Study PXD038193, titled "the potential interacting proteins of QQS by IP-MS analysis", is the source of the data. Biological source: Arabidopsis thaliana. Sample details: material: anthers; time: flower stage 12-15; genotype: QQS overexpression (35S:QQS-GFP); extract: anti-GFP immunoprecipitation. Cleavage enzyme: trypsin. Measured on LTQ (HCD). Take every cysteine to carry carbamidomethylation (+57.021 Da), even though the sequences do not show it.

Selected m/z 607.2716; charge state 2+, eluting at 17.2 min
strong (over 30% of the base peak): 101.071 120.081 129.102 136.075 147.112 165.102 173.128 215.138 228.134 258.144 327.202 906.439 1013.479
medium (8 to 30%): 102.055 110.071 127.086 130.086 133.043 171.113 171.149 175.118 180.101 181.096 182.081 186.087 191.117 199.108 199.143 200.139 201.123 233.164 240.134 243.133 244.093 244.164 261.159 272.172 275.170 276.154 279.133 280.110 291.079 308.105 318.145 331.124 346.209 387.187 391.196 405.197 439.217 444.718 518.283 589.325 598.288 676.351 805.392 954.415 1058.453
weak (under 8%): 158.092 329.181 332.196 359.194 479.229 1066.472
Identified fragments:
y1+ +K	147.112
y2+ +E	276.154
y3+ +E	405.197
y4+ +I	518.283
y5+ +A	589.325
y6+ +S	676.351
y7+ +E	805.392
y8+ +T	906.439
y9+ +C	1066.472
b2+ +FC	308.105
y1-H2O+	129.102
y1-NH3+	130.086
y2-H2O+	258.144
y3-H2O+	387.187
y8-H2O++	444.718
a2+	280.110
imm(E)	102.055
imm(F)	120.081
imm(C(cam))	133.043
Sequence: FCTESAIEEK
Reliability: confident
Mods: only the fixed ones
Chemical formula: C51H80N12O20S
Monoisotopic mass: 1212.5333 Da
Explained intensity: 36%
Bond coverage: 9 of 9
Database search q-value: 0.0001
Neutral mass: 1212.529 Da
Order not fixed by the main ion series: none